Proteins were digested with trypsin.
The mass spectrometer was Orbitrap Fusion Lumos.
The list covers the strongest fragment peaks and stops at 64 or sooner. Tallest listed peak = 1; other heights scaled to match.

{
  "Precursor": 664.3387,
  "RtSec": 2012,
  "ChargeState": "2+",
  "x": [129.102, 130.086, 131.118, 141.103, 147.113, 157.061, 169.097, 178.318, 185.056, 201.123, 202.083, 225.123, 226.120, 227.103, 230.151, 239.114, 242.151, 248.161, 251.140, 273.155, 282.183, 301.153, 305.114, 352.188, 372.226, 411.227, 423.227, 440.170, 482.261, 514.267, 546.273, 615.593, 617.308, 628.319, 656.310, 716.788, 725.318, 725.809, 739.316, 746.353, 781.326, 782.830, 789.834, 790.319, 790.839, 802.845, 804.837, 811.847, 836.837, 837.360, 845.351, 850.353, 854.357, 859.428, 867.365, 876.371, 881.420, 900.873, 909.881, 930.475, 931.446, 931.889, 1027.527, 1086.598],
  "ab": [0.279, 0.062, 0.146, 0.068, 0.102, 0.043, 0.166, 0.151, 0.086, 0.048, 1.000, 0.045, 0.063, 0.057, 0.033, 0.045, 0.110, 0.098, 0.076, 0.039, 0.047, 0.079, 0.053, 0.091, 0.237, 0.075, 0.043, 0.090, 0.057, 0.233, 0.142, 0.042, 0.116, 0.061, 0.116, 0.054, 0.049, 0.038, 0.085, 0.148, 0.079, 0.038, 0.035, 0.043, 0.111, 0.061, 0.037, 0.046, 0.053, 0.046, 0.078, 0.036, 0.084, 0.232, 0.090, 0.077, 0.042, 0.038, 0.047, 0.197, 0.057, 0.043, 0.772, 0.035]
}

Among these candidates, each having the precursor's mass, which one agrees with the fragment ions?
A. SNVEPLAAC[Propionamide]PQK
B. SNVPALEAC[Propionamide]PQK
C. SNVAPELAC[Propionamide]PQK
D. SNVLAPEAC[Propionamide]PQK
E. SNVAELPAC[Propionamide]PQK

B

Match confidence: high
Peak annotations: {"b2": 202.083, "y9": 1027.527, "y1-H2O": 129.102, "y3": 372.226, "y9++": 514.267, "y7": 859.428, "y8": 930.475, "int(PA)": 169.097, "y6": 746.353, "y4": 546.273, "y5": 617.308, "int(PALEAC[Propionamide])": 656.310, "y1": 147.113, "b2-NH3": 185.056, "b3": 301.153, "int(PALE)": 411.227, "int(PA-CO)": 141.103, "int(PQ)": 226.120, "y1-NH3": 130.086, "int(PALEA)": 482.261, "int(PAL)": 282.183, "a3": 273.155}